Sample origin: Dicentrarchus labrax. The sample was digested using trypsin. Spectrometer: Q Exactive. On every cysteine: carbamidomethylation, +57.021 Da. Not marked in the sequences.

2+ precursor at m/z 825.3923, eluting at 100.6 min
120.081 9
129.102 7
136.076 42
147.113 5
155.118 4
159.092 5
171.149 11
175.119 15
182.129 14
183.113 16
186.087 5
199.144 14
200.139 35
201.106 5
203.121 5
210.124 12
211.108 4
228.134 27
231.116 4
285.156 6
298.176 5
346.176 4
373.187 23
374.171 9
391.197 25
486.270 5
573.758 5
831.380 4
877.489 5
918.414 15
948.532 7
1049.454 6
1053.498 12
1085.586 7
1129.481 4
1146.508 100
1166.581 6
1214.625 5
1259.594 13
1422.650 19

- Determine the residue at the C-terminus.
  R, arginine.

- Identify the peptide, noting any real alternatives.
  QVYLPMSYCYAVR
Assignment confidence: 0.99
Alternative assignments: none close

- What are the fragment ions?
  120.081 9 n/a
129.102 7 n/a
136.076 42 imm(Y)
147.113 5 n/a
155.118 4 n/a
159.092 5 n/a
171.149 11 n/a
175.119 15 y(1)
182.129 14 n/a
183.113 16 n/a
186.087 5 n/a
199.144 14 n/a
200.139 35 a(2)
201.106 5 n/a
203.121 5 n/a
210.124 12 b(2)-H2O
211.108 4 b(2)-NH3
228.134 27 b(2)
231.116 4 n/a
285.156 6 n/a
298.176 5 n/a
346.176 4 n/a
373.187 23 b(3)-H2O
374.171 9 b(3)-NH3
391.197 25 b(3)
486.270 5 b(4)-H2O
573.758 5 y(9)^2+
831.380 4 y(6)
877.489 5 n/a
918.414 15 y(7)
948.532 7 n/a
1049.454 6 y(8)
1053.498 12 n/a
1085.586 7 n/a
1129.481 4 y(9)-NH3
1146.508 100 y(9)
1166.581 6 n/a
1214.625 5 n/a
1259.594 13 y(10)
1422.650 19 y(11)

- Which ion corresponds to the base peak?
  The peak at m/z 1146.508 is the ion y(9), which here means the last 9 residues (PMSYCYAVR), charge 1+.

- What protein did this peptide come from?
  Terpene cyclase/mutase family member (lss, A0A8C4I6W1), residues 236 to 248.

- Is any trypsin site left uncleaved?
  Missed cleavages: none.

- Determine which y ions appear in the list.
  y1, y6, y7, y8, y9, y10 and y11.